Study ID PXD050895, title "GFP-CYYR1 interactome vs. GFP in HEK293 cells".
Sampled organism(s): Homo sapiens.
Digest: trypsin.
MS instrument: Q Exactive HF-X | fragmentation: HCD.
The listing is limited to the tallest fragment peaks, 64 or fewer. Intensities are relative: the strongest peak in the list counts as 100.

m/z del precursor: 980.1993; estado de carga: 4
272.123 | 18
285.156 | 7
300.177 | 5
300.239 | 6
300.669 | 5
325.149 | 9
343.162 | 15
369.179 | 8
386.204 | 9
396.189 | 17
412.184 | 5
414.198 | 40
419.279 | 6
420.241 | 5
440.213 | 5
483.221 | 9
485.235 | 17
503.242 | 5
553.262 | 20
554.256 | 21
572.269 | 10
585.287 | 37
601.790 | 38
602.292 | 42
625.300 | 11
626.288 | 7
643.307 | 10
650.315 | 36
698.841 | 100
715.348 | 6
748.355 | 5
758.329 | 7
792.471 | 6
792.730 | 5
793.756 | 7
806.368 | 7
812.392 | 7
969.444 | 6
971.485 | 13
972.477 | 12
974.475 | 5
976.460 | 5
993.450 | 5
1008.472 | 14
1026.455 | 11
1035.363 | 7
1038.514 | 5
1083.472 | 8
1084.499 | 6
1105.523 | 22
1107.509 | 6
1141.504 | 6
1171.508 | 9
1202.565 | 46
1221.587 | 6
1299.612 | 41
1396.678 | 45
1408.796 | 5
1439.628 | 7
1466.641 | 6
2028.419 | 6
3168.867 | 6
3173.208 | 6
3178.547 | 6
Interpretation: AAEAAASAYYNPGNPHNVYM(ox)PTSQPPPPPYYPPEDK
Estimated confidence: very likely
PTMs: oxidation on M20
Error: +0.0 ppm
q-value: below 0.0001
Protein match: WW domain-binding protein 2 (WBP2, Q969T9)
Order not fixed by the main ion series: A1-E3, P12-Q24, P29-Y30, P32-K36
Identified fragments: 585.287 is y_5+; 748.355 is y_6+; 1008.472 is y_8+; 1105.523 is y_9+; 553.262 is y_9++; 1202.565 is y_10+; 601.790 is y_10++; 1299.612 is y_11+; 650.315 is y_11++; 1396.678 is y_12+; 698.841 is y_12++; 272.123 is b_3+; 343.162 is b_4+; 414.198 is b_5+; 485.235 is b_6+; 572.269 is b_7+; 643.307 is b_8+; 806.368 is b_9+; 969.444 is b_10+; 1083.472 is b_11+; 1466.641 is y_26-NH3++; 325.149 is b_4-H2O+; 396.189 is b_5-H2O+; 554.256 is b_7-H2O+; 625.300 is b_8-H2O+; 386.204 is a_5+; 715.348 is int. PPPPYY; 758.329 is int. PHNVYM(ox); 602.292 is y_10++ iso1